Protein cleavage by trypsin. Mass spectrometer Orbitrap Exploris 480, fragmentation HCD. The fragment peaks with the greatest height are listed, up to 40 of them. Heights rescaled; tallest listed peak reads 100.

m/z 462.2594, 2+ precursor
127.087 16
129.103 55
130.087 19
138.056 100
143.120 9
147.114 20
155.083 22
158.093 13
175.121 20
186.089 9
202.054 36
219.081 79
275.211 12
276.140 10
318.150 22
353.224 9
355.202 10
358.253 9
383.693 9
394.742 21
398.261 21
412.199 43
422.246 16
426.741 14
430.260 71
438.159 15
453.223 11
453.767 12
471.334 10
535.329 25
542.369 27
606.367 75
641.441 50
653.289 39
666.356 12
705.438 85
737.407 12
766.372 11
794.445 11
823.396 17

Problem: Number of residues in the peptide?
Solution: A total of 8 residues.

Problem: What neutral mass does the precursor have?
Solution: Mass (neutral) 922.504 Da, computed as (m/z − 1.00728) × 2.

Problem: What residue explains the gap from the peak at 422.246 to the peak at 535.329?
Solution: The spacing of 113.083 matches leucine or isoleucine (L/I), whose residue mass is 113.084.

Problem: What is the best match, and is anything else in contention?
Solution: AM[Oxidation]VAIM[Oxidation]KK, probability 99%

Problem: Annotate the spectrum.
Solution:
129.10  y1-H2O
130.09  y1-NH3
147.11  y1
155.08  b2-CH4SO
219.08  b2
275.21  y2
318.15  b3
353.22  y6(2+)
394.74  y7-CH4SO(2+)
422.25  y3
426.74  y7(2+)
430.26  precursor-CH4SO(2+)
471.33  y4-CH4SO
535.33  y4
542.37  y5-CH4SO
606.37  y5
641.44  y6-CH4SO
705.44  y6

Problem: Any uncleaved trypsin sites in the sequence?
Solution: 1, located after K7.